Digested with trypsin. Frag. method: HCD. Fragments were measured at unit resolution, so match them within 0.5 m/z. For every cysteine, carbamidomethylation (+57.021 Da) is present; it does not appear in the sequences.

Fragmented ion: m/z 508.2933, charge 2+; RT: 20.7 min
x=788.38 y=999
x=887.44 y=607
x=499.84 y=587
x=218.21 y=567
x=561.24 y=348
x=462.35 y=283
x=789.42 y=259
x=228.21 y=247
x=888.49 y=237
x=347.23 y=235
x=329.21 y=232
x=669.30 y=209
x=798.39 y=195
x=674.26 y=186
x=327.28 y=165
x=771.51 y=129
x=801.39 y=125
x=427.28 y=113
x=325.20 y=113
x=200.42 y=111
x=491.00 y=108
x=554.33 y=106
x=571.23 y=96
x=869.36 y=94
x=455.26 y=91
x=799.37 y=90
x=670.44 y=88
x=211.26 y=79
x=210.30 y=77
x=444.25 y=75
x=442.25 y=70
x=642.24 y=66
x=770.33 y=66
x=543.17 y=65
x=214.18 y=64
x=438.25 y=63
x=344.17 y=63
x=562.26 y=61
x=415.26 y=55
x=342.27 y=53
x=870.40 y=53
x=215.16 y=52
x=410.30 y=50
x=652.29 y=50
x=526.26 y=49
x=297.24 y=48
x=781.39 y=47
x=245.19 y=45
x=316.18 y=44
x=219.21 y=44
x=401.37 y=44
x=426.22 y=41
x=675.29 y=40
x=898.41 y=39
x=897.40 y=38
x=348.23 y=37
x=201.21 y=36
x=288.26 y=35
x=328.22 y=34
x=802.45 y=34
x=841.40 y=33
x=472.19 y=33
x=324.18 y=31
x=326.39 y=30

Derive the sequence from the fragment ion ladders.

The precursor ion at m/z 508.2933 carries charge 2+, so its neutral mass is 1014.572 Da.

With water plus a proton (19.018) as the starting point, the y ladder from the C-terminus reads:
y2 218.21: +199.19 = perhaps A + K/Q (order unknown)
y3 347.23: +129.02 = E
y4 462.35: +115.12 = D
y5 561.24: +98.89 = V
y6 674.26: +113.02 = L/I
y7 788.38: +114.12 = N
y8 887.44: +99.06 = V
What is left from the last y ion to MH+: 128.14 = K/Q

Beginning at a proton (1.007), read the b ions from the N-terminus:
b2 228.21: +227.20 = perhaps A + R, or K/Q + V, or L/I + N (order unknown)
b3 342.27: +114.06 = N
b4 455.26: +112.99 = L/I
b5 554.33: +99.07 = V
b6 669.30: +114.97 = D
b7 798.39: +129.09 = E
b8 869.36: +70.97 = A
Difference between MH+ less water and the last b ion: 128.21 = K/Q

Answer: the peptide is KVNIVDEAK, with calculated mass 1014.571 Da. The mass differences alone cannot distinguish L from I or K from Q.

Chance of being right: 0.99
Explained peaks: 218.21: y2; 347.23: y3; 462.35: y4; 561.24: y5; 674.26: y6; 788.38: y7; 887.44: y8; 228.21: b2; 342.27: b3; 455.26: b4; 554.33: b5; 669.30: b6; 798.39: b7; 869.36: b8; 543.17: y5-H2O; 324.18: b3-H2O; 325.20: b3-NH3; 438.25: b4-NH3; 652.29: b6-NH3; 781.39: b7-NH3; 562.26: y5 13C; 670.44: b6 13C; 675.29: y6 13C; 789.42: y7 13C; 799.37: b7 13C; 888.49: y8 13C